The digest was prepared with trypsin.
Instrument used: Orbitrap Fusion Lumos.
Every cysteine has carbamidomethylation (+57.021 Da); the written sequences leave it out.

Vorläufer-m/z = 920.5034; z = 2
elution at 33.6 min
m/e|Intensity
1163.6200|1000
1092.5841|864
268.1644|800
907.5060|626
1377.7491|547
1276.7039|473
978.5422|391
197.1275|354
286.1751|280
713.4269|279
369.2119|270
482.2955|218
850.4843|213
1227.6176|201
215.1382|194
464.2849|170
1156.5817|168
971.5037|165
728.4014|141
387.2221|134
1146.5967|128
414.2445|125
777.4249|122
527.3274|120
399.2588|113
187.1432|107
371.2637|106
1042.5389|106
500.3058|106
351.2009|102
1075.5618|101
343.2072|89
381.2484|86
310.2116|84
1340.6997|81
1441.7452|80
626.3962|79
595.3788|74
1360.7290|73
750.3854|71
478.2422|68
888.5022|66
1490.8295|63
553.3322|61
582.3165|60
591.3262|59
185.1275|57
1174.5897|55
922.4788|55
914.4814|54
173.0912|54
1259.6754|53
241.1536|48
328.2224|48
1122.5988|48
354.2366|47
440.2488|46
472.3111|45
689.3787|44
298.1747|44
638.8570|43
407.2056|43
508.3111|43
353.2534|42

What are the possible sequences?
1) LTALTLANAGHSVIAGM[Oxidation]R[Dimethyl] [fairly high, 90%]

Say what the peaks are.
mz,ion
407.21,y3 +GM[Oxidation]R[Dimethyl]
478.24,y4 +A
591.33,y5 +I
777.42,y7 +SV
914.48,y8 +H
971.50,y9 +G
1042.54,y10 +A
1156.58,y11 +N
1227.62,y12 +A
1340.70,y13 +L
1441.75,y14 +T
215.14,b2 +LT
286.18,b3 +A
399.26,b4 +L
500.31,b5 +T
1490.83,b16
343.21,y3-CH4SO
414.24,y4-CH4SO
527.33,y5-CH4SO
626.40,y6-CH4SO
713.43,y7-CH4SO
850.48,y8-CH4SO
907.51,y9-CH4SO
978.54,y10-CH4SO
1092.58,y11-CH4SO
1163.62,y12-CH4SO
1276.70,y13-CH4SO
1377.75,y14-CH4SO
197.13,b2-H2O
268.16,b3-H2O
381.25,b4-H2O
482.30,b5-H2O
595.38,b6-H2O
187.14,a2
371.26,a4
472.31,a5
888.50,precursor-CH4SO++
310.21,int(LTL-H2O)
328.22,int(LTL)
387.22,int(TALT)

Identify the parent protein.
Short-chain dehydrogenase/reductase SDR (Fjoh_3192, A5FF05), residues 17 to 34.